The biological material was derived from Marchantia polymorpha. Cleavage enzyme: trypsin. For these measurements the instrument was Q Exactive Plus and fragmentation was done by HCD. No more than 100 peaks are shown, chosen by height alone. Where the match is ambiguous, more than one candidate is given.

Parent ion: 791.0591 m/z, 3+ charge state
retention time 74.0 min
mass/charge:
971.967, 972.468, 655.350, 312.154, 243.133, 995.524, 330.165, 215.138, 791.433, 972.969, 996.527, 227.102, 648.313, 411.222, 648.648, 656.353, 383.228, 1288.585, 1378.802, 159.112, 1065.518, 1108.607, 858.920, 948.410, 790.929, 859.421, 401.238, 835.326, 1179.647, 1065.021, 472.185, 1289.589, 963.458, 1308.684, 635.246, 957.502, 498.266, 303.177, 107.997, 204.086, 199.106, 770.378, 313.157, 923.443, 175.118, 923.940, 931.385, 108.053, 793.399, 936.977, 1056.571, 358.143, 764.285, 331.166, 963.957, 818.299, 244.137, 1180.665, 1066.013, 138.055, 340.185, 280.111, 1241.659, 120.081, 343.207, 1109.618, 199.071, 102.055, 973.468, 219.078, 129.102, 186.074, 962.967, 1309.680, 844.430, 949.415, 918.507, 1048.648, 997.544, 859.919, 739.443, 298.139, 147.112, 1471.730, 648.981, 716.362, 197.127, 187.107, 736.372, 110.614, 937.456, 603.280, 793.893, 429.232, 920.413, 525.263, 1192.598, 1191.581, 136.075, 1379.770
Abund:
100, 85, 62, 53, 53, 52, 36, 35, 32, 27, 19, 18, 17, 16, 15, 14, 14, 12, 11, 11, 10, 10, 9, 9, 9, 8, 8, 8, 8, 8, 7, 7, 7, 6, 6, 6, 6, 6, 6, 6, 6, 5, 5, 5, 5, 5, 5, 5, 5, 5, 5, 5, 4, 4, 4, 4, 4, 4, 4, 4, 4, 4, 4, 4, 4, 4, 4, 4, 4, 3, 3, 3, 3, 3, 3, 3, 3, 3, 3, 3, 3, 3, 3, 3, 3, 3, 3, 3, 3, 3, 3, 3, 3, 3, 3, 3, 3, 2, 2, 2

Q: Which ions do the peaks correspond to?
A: 175.12 y1 | 343.21 y3 | 655.35 y6 | 770.38 y7 | 995.52 y9 | 498.27 y9 2+ | 1108.61 y10 | 1179.65 y11 | 1308.68 y12 | 736.37 y13 2+ | 793.40 y14 2+ | 923.44 y16 2+ | 971.97 y17 2+ | 1065.02 y19 2+ | 243.13 b2 | 330.17 b3 | 429.23 b4 | 962.97 y17-H2O 2+ | 963.46 y17-NH3 2+ | 312.15 b3-H2O | 411.22 b4-H2O | 215.14 a2 | 401.24 a4 | 159.11 internal SV-CO | 187.11 internal SV | 197.13 internal VP | 199.11 internal TP | 227.10 internal PE | 358.14 internal PEM | 472.19 internal PEMN | 635.25 internal PEMNY | 764.29 internal PEMNYE | 102.06 immonium E | 136.08 immonium Y | 244.14 b2 isotope | 313.16 b3-H2O isotope | 331.17 b3 isotope | 656.35 y6 isotope | 923.94 y16 2+ isotope | 963.96 y17-NH3 2+ isotope | 972.47 y17 2+ isotope | 972.97 y17 2+ 2nd isotope | 973.47 y17 2+ 3rd isotope | 996.53 y9 isotope | 1065.52 y19 2+ isotope | 1066.01 y19 2+ 2nd isotope | 1109.62 y10 isotope | 1309.68 y12 isotope

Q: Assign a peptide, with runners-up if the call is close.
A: LESVPEMNYEALPKDPNTPAR
Match probability: 0.99
Other candidates: -

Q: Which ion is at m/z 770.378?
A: m/z 770.378: y7, the last 7 residues (DPNTPAR), charge 1+.

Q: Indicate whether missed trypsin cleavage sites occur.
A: It contains 1, located after K14.

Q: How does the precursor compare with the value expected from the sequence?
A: The calculated m/z comes out at 791.0581, for an error of +1.2 ppm.

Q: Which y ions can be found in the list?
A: y1, y3, y6, y7, y9, y10, y11, y12, y13, y14, y16, y17 and y19.